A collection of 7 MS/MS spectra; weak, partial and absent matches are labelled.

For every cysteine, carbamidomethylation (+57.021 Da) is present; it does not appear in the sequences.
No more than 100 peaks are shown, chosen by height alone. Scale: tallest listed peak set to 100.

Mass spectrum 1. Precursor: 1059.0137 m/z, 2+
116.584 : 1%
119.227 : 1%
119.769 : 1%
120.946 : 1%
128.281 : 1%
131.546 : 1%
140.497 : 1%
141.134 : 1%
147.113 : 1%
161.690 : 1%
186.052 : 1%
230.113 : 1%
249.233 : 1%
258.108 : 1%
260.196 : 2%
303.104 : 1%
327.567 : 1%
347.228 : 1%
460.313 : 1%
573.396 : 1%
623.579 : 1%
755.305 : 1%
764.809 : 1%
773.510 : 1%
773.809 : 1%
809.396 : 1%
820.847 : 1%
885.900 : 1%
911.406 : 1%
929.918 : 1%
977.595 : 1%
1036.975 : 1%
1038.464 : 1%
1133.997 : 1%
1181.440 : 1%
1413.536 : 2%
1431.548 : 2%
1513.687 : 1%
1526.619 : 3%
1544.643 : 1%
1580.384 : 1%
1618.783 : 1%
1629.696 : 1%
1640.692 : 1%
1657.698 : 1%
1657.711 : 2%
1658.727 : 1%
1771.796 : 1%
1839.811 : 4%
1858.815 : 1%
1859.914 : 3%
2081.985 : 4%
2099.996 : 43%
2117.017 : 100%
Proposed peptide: QEIECQNQEYSLLLSIK with a sodium ion in place of a proton (+21.982 Da); the site is not settled
Probability: 0.40
Peak identities: 147.113 -> y(1) | 230.113 -> a(2) | 258.108 -> b(2) | 260.196 -> y(2) | 347.228 -> y(3) | 460.313 -> y(4) | 573.396 -> y(5) | 773.510 -> y(7) | 1181.440 -> b(9) | 1413.536 -> b(11)-H2O | 1431.548 -> b(11) | 1526.619 -> b(12)-H2O | 1640.692 -> b(13)-NH3 | 1657.711 -> b(13) | 1658.727 -> b(13) isotope | 1839.811 -> b(15)-H2O | 1859.914 -> y(15) | 2117.017 -> parent

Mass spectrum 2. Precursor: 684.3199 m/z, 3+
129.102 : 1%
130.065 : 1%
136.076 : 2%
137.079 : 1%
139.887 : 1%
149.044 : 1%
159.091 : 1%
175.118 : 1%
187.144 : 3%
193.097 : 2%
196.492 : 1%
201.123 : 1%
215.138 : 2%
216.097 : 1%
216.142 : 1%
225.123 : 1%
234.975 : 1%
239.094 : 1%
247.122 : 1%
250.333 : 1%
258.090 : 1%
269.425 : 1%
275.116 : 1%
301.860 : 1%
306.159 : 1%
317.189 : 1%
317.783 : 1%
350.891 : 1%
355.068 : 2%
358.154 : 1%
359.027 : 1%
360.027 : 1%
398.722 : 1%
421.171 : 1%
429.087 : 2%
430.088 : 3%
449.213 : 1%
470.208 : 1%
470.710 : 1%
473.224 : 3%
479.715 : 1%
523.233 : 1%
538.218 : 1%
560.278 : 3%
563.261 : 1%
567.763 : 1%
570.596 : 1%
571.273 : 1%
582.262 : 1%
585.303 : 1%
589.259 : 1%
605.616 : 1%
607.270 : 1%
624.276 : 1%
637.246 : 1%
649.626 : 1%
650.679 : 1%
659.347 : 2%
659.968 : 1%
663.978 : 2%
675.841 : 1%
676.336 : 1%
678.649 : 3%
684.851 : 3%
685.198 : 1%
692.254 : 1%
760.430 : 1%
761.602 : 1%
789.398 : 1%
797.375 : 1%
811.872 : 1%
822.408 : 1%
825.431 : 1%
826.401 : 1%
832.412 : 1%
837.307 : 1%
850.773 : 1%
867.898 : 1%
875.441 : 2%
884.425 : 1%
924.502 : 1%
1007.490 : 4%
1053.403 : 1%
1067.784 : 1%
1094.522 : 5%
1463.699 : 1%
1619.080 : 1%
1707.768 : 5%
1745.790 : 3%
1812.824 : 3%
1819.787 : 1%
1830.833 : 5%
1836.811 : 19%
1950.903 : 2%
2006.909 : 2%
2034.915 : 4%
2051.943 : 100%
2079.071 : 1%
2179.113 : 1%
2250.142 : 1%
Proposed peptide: TLEDEAKTHEAQIQEMR and a sodium ion in place of a proton (+21.982 Da), position not fixed by the fragments
Probability: 0.40
Peak identities: 175.118 -> y(1) | 187.144 -> a(2) | 215.138 -> b(2) | 216.142 -> b(2) isotope | 306.159 -> y(2) | 563.261 -> y(4) | 582.262 -> y(9) 2+ | 624.276 -> b(11) 2+ | 678.649 -> parent-NH3 3+ | 875.441 -> y(7) | 1463.699 -> y(12) | 1707.768 -> y(14) | 1745.790 -> b(15) | 1819.787 -> y(15)-NH3 | 1836.811 -> y(15)

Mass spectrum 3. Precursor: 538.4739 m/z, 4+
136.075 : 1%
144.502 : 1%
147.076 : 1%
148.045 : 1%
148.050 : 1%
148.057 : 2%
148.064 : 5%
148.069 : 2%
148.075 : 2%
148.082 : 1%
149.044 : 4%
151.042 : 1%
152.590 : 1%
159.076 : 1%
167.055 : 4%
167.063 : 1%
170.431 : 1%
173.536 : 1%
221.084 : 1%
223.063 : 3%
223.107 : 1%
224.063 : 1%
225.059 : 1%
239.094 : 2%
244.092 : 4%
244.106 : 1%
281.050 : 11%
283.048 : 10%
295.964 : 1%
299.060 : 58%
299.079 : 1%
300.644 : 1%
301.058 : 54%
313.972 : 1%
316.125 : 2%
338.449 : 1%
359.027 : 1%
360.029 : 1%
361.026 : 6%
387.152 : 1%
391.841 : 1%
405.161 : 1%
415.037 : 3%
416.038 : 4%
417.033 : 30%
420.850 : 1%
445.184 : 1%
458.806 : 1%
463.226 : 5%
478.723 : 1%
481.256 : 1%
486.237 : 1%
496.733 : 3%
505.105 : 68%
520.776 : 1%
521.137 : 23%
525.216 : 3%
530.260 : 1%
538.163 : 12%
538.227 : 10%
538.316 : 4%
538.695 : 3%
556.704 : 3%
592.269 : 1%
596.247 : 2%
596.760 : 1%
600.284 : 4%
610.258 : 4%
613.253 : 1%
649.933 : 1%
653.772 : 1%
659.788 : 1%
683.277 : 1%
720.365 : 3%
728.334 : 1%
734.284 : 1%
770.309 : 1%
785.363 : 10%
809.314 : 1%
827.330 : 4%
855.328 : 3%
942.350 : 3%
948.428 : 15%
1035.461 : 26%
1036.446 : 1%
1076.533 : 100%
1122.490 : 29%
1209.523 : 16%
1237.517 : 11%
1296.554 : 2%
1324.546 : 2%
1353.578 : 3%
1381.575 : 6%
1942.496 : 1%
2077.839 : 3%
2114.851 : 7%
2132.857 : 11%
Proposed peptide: GEQHGSSS(fo)GSSSSYGQHGSGSR
Probability: 0.45
Competing matches: GEQHGSSSGS(fo)SSSYGQHGSGSR - 0.30; GEQHGSSSGSS(fo)SSYGQHGSGSR - 0.10
Same sequence; the site is what is uncertain.
Peak identities for the first candidate: 136.075 -> imm Y | 159.076 -> a(2) | 300.644 -> y(6) 2+ | 463.226 -> y(5) | 596.247 -> b(6) | 600.284 -> y(6) | 683.277 -> b(7) | 785.363 -> y(8) | 827.330 -> a(9) | 855.328 -> b(9) | 942.350 -> b(10) | 948.428 -> y(9) | 1035.461 -> y(10) | 1122.490 -> y(11) | 1209.523 -> y(12) | 1296.554 -> y(13) | 1353.578 -> y(14)

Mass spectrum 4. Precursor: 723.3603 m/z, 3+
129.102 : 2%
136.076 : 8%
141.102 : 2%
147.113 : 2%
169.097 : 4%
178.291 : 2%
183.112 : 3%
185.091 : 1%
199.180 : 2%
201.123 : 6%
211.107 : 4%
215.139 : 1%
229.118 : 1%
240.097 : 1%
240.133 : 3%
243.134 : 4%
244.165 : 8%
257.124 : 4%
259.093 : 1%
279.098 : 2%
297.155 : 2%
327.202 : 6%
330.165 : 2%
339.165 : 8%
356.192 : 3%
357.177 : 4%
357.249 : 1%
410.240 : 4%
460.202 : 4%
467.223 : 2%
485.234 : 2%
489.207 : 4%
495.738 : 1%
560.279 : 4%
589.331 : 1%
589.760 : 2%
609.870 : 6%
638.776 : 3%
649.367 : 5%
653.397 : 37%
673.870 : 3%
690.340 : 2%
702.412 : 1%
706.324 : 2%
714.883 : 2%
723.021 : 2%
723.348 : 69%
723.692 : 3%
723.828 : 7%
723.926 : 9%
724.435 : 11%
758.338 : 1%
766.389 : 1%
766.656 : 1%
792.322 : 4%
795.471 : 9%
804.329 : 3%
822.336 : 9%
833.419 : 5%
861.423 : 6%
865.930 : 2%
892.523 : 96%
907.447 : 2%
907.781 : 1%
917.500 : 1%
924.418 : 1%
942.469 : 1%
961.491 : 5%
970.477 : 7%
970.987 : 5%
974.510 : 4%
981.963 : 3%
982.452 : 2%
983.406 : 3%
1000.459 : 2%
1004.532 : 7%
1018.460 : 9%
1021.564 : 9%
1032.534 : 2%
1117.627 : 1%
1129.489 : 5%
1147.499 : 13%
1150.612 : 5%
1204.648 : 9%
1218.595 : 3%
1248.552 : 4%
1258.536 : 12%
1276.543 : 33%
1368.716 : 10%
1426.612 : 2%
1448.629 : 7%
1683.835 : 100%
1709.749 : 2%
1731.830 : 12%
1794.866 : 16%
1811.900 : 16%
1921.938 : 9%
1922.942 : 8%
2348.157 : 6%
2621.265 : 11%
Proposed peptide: unidentified

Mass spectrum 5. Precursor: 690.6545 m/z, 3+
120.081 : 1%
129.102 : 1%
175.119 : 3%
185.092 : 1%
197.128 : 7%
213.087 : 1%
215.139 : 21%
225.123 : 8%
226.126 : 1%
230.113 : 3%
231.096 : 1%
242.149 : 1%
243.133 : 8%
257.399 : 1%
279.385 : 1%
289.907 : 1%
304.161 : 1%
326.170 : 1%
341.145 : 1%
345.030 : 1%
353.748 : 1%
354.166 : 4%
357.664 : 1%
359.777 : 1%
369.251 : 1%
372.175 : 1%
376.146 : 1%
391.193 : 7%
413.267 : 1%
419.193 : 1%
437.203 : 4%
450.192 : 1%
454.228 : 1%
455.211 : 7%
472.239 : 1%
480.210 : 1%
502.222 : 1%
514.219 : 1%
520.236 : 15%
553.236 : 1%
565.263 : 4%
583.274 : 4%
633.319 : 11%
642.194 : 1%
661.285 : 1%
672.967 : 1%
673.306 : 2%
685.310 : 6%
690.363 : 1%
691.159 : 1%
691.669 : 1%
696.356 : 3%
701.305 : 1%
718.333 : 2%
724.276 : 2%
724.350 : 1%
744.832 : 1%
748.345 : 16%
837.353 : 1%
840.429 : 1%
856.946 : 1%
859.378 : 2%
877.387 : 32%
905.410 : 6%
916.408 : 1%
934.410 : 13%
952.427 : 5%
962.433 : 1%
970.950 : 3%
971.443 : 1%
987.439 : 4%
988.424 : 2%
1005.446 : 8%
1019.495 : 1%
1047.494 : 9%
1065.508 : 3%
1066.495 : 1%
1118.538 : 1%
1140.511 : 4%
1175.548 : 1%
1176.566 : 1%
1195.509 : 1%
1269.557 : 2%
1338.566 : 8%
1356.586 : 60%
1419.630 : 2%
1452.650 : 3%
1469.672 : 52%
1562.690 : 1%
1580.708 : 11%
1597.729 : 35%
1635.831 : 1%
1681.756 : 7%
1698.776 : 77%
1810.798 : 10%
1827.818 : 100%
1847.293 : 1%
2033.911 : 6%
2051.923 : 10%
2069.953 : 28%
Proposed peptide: ELETQISELQEDLESER plus a sodium ion in place of a proton (+21.982 Da), site not determined
Probability: 0.90
Peak identities: 175.119 -> y(1) | 213.087 -> internal-ET-H2O | 215.139 -> a(2) | 225.123 -> b(2)-H2O | 226.126 -> b(2)-H2O isotope | 230.113 -> internal-TQ | 231.096 -> internal-ET | 242.149 -> internal-QI | 243.133 -> b(2) | 304.161 -> y(2) | 354.166 -> b(3)-H2O | 372.175 -> b(3) | 391.193 -> y(3) | 455.211 -> b(4)-H2O | 472.239 -> internal-LETQ | 502.222 -> y(4)-H2O | 520.236 -> y(4) | 583.274 -> b(5)-H2O | 633.319 -> y(5) | 696.356 -> b(6)-H2O | 748.345 -> y(6) | 859.378 -> y(7)-H2O | 877.387 -> y(7) | 905.410 -> y(15)-H2O 2+ | 934.410 -> b(8)-H2O | 952.427 -> b(8) | 962.433 -> y(16)-NH3 2+ | 970.950 -> y(16) 2+ | 971.443 -> y(16) 2+ isotope | 987.439 -> y(8)-H2O | 988.424 -> y(8)-NH3 | 1005.446 -> y(8) | 1047.494 -> b(9)-H2O | 1065.508 -> b(9) | 1118.538 -> y(9) | 1175.548 -> b(10)-H2O | 1269.557 -> y(10) | 1338.566 -> y(11)-H2O | 1356.586 -> y(11) | 1419.630 -> b(12)-H2O | 1452.650 -> y(12)-NH3 | 1469.672 -> y(12) | 1580.708 -> y(13)-NH3 | 1597.729 -> y(13) | 1681.756 -> y(14)-NH3 | 1698.776 -> y(14) | 1810.798 -> y(15)-NH3 | 1827.818 -> y(15) | 2069.953 -> parent

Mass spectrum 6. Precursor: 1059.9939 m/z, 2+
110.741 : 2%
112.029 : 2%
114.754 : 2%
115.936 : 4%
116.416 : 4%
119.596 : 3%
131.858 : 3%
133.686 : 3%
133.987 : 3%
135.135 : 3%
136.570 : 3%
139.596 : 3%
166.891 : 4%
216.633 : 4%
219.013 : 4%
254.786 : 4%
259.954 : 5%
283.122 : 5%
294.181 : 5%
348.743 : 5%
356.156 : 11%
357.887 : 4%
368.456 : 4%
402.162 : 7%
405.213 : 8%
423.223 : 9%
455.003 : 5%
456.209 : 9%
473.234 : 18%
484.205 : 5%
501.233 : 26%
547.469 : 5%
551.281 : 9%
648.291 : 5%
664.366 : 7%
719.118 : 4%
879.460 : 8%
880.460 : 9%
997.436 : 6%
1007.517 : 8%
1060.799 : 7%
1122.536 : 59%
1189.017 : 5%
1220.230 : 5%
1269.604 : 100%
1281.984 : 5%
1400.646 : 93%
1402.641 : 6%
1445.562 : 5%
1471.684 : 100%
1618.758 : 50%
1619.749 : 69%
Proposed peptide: ATS(fo)NVFAMFDQSQIQEFK
Probability: 0.45
Competing matches: AT(fo)SNVFAMFDQSQIQEFK - 0.40
Same sequence; the site is what is uncertain.
Peak identities for the first candidate: 294.181 -> y(2) | 402.162 -> b(4) | 405.213 -> y(3)-H2O | 423.223 -> y(3) | 473.234 -> a(5) | 484.205 -> b(5)-NH3 | 501.233 -> b(5) | 551.281 -> y(4) | 648.291 -> b(6) | 664.366 -> y(5) | 879.460 -> y(7) | 997.436 -> b(9) | 1007.517 -> y(8) | 1122.536 -> y(9) | 1269.604 -> y(10) | 1400.646 -> y(11) | 1471.684 -> y(12) | 1618.758 -> y(13) | 1619.749 -> y(13) isotope

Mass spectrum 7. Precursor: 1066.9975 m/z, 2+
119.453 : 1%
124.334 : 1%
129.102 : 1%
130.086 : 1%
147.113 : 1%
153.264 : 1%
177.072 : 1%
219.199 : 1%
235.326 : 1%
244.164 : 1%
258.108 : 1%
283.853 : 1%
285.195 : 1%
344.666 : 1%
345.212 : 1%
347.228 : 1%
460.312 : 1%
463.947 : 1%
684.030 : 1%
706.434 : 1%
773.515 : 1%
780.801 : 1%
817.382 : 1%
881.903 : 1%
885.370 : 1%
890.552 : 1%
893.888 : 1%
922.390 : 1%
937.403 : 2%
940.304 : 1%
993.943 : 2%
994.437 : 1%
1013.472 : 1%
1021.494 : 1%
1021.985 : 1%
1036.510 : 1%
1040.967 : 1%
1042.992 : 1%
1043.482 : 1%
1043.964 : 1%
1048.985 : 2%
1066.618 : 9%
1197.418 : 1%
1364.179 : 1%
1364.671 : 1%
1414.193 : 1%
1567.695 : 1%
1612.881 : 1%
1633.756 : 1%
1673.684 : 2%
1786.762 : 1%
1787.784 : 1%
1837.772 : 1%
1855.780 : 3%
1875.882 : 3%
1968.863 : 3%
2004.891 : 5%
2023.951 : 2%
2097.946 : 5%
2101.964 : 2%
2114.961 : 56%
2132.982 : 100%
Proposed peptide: QEIECQNQEYSLLLSIK plus a calcium ion in place of two protons (+37.947 Da), site not determined
Probability: 0.40
Peak identities: 129.102 -> y(1)-H2O | 130.086 -> y(1)-NH3 | 147.113 -> y(1) | 258.108 -> b(2) | 347.228 -> y(3) | 460.312 -> y(4) | 773.515 -> y(7) | 817.382 -> y(13) 2+ | 881.903 -> y(14) 2+ | 1197.418 -> b(9) | 1633.756 -> y(13) | 1673.684 -> b(13) | 1786.762 -> b(14) | 1855.780 -> b(15)-H2O | 1875.882 -> y(15) | 1968.863 -> b(16)-H2O | 2132.982 -> parent

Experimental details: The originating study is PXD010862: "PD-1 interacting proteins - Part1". Sample source (organism): Mus musculus. The study identifies proteins interacting with the coinhibitory receptor PD-1 in primary mouse CD4+ effector T cells by affinity purification of endogenously Twin-Strep-tagged PD-1 followed by mass spectrometry. Cells from PD-1-OST knock-in mice and from wild-type control mice were left unstimulated or treated with pervanadate for 2, 5 or 15 min, in three independent biological replicates. Proteins were proteolysed with trypsin. Mass spectrometer: Orbitrap Fusion Lumos. Multiply charged fragments may be listed at their singly charged m/z, since the data were charge-deconvoluted.